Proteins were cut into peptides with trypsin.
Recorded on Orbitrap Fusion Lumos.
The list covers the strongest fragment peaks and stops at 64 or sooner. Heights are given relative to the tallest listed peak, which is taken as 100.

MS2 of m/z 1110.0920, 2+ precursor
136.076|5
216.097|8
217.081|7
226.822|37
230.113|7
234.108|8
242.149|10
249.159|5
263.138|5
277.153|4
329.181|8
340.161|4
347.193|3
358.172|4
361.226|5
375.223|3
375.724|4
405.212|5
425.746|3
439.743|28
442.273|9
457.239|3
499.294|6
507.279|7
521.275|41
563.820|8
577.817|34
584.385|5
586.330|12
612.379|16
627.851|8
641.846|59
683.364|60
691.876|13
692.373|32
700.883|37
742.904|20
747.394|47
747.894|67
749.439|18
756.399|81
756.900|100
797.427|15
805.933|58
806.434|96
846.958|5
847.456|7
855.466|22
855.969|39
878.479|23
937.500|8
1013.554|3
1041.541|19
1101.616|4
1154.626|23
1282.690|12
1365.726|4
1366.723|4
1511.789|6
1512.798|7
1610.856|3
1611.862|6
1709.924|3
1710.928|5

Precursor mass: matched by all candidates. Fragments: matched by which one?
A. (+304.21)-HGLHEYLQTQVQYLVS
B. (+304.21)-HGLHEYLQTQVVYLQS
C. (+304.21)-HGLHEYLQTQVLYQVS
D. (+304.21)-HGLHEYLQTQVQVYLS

(+304.21)-HGLHEYLQTQVVYLQS, option B.

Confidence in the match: 99%
Annotation:
* 234.108 = y2 +QS
* 347.193 = y3 +L
* 937.500 = y8
* 442.273 = b1 +(+304.21)-H
* 499.294 = b2 +G
* 612.379 = b3 +L
* 749.439 = b4 +H
* 878.479 = b5 +E
* 1041.541 = b6 +Y
* 1154.626 = b7 +L
* 1282.690 = b8 +Q
* 641.846 = b8++
* 692.373 = b9++ +T
* 1511.789 = b10 +Q
* 756.399 = b10++
* 1610.856 = b11 +V
* 805.933 = b11++
* 1709.924 = b12 +V
* 855.466 = b12++
* 216.097 = y2-H2O
* 217.081 = y2-NH3
* 329.181 = y3-H2O
* 1365.726 = b9-H2O
* 683.364 = b9-H2O++
* 747.394 = b10-H2O++
* 797.427 = b11-NH3++
* 846.958 = b12-NH3++
* 584.385 = a3
* 1013.554 = a6
* 230.113 = internal QT
* 242.149 = internal LQ
* 249.159 = internal YL-CO
* 263.138 = internal VY
* 277.153 = internal YL
* 340.161 = internal QTQ-H2O
* 358.172 = internal QTQ
* 405.212 = internal YLQ
* 457.239 = internal QTQV
* 136.076 = immonium Y
* 747.894 = b10-H2O++ 13C
* 756.900 = b10++ 13C
* 806.434 = b11++ 13C
* 847.456 = b12-NH3++ 13C
* 855.969 = b12++ 13C
* 1366.723 = b9-H2O 13C
* 1512.798 = b10 13C
* 1710.928 = b12 13C